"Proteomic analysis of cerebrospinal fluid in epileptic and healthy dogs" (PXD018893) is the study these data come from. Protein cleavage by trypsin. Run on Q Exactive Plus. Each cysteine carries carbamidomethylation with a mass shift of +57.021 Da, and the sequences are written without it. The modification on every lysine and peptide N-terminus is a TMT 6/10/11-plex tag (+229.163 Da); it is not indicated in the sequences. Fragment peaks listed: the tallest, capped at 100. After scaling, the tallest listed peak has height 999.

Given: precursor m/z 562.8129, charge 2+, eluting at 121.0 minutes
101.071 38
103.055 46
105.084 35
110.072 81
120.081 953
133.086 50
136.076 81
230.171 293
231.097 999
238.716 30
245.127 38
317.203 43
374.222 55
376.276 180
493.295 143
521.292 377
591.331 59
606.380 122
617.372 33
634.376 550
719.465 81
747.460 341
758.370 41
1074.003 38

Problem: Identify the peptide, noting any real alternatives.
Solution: SGFLLFPD (99%)

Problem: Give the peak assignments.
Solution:
- 231.10: y2+
- 120.08: imm. F
- 634.38: b4+
- 521.29: b3+
- 747.46: b5+
- 230.17: intact tag
- 493.30: a3+
- 606.38: a4+
- 719.47: a5+
- 374.22: b2+
- 317.20: b1+
- 245.13: FP internal

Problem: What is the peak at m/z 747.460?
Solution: The ion b5+ accounts for m/z 747.460: the first 5 residues (SGFLL), charge 1+.

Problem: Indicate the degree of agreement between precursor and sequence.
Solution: By calculation the m/z is 562.8131, which means an error of -0.4 ppm.

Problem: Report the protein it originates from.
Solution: Adiponectin A (C1QB, J9P1G2), residues 240 to 247; number of other genes with the same peptide: 2.

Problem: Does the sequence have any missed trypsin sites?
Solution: It has none.